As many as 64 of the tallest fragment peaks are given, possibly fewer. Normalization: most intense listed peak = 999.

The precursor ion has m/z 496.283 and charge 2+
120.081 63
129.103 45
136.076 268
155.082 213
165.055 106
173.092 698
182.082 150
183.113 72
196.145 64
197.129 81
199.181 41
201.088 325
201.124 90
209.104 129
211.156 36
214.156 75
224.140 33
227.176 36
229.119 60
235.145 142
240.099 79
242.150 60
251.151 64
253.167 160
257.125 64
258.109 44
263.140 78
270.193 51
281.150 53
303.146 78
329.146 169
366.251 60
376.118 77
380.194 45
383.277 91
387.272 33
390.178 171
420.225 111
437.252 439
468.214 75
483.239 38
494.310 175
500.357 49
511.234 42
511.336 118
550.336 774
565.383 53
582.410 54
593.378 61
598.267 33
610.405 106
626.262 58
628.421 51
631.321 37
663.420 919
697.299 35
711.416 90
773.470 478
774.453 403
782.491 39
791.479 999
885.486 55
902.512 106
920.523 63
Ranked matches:
- AEQLIRVY (0.99)
Formula: C45H74N12O13
Theoretical neutral mass: 990.5498 Da
Intensity explained: 65%
Bond coverage: 7 of 7
Protein's organism: Homo sapiens
Order not fixed by the main ion series: none
Fragment ions:
* 182.082 = y1
* 281.150 = y2
* 437.252 = y3
* 550.336 = y4
* 663.420 = y5
* 791.479 = y6
* 920.523 = y7
* 201.088 = b2
* 329.146 = b3
* 711.416 = b6
* 263.140 = y2-H2O
* 420.225 = y3-NH3
* 774.453 = y6-NH3
* 902.512 = y7-H2O
* 173.092 = a2
* 199.181 = LI-CO internal
* 214.156 = QL-CO internal
* 227.176 = LI internal
* 240.099 = EQ-H2O internal
* 242.150 = QL internal
* 258.109 = EQ internal
* 270.193 = IR internal
* 383.277 = LIR internal
* 511.336 = QLIR internal
* 136.076 = immonium Y

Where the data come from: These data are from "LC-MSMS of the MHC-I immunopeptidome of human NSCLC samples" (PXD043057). The origin of the sample is Homo sapiens. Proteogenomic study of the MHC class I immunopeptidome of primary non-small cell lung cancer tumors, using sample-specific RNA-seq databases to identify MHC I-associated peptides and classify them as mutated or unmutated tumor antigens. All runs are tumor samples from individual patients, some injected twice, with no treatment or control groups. Sample conditions: material: lung tumor tissue; clinical group: non-small cell lung carcinoma; extract: MHC class I immunoprecipitation (W6/32), eluted peptides. The peptides were measured without protease digestion. The instrument in this experiment was orbitrap.